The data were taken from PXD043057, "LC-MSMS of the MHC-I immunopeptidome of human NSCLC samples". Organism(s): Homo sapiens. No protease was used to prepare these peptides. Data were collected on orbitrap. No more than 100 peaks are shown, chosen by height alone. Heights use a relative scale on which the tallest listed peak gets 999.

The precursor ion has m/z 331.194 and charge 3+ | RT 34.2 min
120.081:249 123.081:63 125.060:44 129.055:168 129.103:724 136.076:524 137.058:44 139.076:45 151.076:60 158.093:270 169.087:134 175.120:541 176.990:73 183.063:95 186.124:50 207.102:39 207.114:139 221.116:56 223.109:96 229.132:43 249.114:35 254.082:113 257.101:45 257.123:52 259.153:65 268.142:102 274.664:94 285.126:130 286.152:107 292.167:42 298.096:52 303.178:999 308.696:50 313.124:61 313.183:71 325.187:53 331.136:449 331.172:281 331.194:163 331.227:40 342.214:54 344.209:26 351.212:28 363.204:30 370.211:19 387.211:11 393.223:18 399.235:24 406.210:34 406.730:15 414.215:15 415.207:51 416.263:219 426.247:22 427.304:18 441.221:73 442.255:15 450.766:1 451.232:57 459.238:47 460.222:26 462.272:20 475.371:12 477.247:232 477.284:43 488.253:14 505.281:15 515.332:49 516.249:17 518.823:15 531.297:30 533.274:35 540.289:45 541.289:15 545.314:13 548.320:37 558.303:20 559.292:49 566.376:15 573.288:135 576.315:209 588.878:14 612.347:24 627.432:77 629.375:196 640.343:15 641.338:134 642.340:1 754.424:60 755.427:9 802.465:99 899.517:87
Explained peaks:
175.120,y1+ +R
303.178,y3+ +GA
416.263,y4+ +I
515.332,y5+ +V
629.375,y6+ +N
363.204,b3+ +AYK
477.247,b4+ +N
576.315,b5+ +V
158.093,y1-NH3+
229.132,y2-NH3+
286.152,y3-NH3+
399.235,y4-NH3+
612.347,y6-NH3+
459.238,b4-H2O+
460.222,b4-NH3+
558.303,b5-H2O+
559.292,b5-NH3+
207.114,a2+
548.320,a5+
331.194,precursor+++
292.167,int(YK)
342.214,int(KNV)
406.210,int(YKN)
505.281,int(YKNV)
136.076,immonium Y
Hits:
  AYKNVIGAR 0.99
Modifications: none | Monoisotopic mass: 990.5611 Da | Protein: 14-3-3 protein epsilon (YWHAE, P62258) | Protein positions: 48-56 | Organism: Homo sapiens | Neutral mass: 990.560 Da